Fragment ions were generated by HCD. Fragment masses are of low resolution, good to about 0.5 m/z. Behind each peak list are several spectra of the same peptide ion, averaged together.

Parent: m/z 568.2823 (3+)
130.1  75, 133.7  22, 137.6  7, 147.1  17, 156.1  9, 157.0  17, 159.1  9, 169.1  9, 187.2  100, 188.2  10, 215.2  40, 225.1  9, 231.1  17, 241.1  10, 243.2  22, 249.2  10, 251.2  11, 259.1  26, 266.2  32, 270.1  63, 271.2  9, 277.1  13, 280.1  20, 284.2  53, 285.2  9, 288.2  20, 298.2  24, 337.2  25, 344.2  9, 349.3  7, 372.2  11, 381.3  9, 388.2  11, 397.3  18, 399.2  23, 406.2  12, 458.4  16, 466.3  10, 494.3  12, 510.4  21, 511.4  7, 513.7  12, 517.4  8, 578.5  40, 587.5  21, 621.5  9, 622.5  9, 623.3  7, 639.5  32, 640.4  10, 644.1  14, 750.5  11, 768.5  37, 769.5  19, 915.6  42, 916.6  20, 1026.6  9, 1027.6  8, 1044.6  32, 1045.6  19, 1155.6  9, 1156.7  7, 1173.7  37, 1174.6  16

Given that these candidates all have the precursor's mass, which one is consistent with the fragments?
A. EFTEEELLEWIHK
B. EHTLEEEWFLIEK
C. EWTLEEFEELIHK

C = EWTLEEFEELIHK. The number of matched b and y ions is 4 for A, 4 for B and 12 for C.

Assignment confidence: 0.99
Marked peaks: {"y1": 147.1, "W immonium": 159.1, "y2-H2O": 266.2, "y2": 284.2, "a2": 288.2, "b2-H2O": 298.2, "y8 3+": 349.3, "y3": 397.3, "b3-H2O": 399.2, "y7 2+": 458.4, "y4": 510.4, "y4 iso1": 511.4, "y9-H2O 2+": 578.5, "y9 2+": 587.5, "y5-H2O": 621.5, "y5": 639.5, "y5 iso1": 640.4, "y10 2+": 644.1, "y6-H2O": 750.5, "y6": 768.5, "y6 iso1": 769.5, "y7": 915.6, "y7 iso1": 916.6, "y8-H2O": 1026.6, "y8": 1044.6, "y8 iso1": 1045.6, "y9-H2O": 1155.6, "y9": 1173.7, "y9 iso1": 1174.6}